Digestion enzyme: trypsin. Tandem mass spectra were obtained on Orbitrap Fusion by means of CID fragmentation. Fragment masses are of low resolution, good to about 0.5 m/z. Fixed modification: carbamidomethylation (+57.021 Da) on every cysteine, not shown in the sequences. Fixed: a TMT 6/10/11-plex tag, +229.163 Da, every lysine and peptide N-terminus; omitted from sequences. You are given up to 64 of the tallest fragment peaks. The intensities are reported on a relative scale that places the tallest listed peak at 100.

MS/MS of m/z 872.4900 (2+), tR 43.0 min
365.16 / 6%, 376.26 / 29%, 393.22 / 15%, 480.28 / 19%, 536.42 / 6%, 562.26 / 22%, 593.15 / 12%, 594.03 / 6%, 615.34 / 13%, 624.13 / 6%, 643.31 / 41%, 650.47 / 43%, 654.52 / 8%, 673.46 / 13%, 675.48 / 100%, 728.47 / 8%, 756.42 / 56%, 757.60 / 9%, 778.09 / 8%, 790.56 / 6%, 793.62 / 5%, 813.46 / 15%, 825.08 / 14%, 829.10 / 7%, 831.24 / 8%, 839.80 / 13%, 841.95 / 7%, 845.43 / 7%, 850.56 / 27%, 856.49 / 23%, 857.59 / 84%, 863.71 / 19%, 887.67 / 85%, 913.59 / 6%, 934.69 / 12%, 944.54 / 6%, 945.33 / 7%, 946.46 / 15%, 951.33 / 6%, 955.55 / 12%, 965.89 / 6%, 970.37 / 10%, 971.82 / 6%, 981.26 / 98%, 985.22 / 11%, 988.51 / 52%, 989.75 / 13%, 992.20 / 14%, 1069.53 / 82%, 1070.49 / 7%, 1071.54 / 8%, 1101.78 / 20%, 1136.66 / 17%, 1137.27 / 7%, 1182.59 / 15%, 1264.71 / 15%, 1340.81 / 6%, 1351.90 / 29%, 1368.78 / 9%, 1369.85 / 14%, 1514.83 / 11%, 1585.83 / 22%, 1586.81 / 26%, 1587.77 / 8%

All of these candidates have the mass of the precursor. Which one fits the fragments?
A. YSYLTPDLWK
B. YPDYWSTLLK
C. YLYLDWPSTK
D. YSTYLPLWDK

A, sequence YSYLTPDLWK. The b and y ions that match come to 17 for A, 5 for B, 4 for C and 9 for D.

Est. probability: 99%
Ions assigned:
365.16  a1
376.26  y1
393.22  b1
480.28  b2
562.26  y2
615.34  a3
643.31  b3
675.48  y3
728.47  a4
756.42  b4
757.60  b4 13C
790.56  y4
857.59  b5
863.71  parent-18^2
887.67  y5
988.51  y6
1069.53  b7
1070.49  b7 13C
1101.78  y7
1182.59  b8
1264.71  y8
1340.81  a9
1351.90  y9
1368.78  b9